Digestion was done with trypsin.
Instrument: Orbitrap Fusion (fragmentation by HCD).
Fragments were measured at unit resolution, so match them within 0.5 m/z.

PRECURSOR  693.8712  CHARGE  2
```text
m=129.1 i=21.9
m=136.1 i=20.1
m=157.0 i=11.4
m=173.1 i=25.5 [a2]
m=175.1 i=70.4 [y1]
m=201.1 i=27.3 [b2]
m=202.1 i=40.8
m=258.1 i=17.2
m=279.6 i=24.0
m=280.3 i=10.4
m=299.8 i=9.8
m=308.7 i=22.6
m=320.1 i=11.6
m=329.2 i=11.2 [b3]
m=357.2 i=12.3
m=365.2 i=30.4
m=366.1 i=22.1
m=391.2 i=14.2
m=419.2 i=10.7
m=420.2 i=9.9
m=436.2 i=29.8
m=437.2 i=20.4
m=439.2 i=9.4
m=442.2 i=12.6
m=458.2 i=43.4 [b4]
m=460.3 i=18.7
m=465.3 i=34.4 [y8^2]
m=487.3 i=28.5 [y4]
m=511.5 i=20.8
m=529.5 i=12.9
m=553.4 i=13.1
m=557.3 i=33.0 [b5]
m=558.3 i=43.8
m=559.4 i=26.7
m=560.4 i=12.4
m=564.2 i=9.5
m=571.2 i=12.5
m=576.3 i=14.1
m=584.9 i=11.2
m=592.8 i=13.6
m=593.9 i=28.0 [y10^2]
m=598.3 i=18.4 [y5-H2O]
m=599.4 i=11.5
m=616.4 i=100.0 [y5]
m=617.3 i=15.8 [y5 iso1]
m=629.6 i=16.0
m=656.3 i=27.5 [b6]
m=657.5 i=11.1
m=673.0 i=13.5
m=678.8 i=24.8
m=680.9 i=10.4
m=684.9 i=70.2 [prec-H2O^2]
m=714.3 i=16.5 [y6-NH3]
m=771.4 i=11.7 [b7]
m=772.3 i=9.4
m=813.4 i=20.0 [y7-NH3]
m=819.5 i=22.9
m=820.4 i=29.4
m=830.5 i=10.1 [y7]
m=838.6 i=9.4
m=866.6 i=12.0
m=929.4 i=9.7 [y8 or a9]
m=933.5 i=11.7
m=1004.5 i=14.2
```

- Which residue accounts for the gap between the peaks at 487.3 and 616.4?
  The observed gap, 129.1, agrees with the residue mass of glutamate (E), 129.0.

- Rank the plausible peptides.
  {"SLQEVVDEGVRR": 0.99}

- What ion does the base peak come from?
  Ion y5 is the peak at m/z 616.4: the last 5 residues (EGVRR), charge 1+.

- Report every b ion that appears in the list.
  b2, b3, b4, b5, b6 and b7.

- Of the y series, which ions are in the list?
  y1, y4, y5, y7, y8 and y10.

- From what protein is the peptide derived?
  Fumarate hydratase class I (HKX05_15460, A0A7Y7QWC5, Sphingomonas sanguinis), residues 90 to 101; the same sequence is also encoded elsewhere (other genes: 4).